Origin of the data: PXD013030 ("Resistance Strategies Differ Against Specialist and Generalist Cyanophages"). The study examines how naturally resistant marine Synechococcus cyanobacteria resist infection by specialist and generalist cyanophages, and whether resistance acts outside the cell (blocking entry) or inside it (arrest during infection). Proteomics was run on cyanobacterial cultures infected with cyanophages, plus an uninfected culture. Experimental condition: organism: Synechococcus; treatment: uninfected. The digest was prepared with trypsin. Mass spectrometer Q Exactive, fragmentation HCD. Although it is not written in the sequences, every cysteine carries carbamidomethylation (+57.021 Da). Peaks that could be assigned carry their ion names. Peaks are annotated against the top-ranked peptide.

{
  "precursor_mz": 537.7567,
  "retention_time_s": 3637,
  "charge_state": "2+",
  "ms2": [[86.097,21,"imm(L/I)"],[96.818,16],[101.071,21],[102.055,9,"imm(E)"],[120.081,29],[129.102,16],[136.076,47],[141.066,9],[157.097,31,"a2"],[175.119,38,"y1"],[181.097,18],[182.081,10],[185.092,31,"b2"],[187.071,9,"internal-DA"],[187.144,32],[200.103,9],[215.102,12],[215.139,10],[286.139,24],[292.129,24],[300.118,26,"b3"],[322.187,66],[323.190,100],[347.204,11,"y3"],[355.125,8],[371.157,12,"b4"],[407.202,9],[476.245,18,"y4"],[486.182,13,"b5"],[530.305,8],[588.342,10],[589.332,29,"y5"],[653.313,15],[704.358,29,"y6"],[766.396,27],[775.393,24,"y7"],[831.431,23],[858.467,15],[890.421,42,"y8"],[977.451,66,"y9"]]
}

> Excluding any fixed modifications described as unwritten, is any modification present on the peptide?
Modifications to report: none.

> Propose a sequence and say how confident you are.
PSDADLEATR (confidence 0.99)

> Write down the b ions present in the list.
b2, b3, b4 and b5.

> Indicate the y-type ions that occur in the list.
y1, y3, y4, y5, y6, y7, y8 and y9.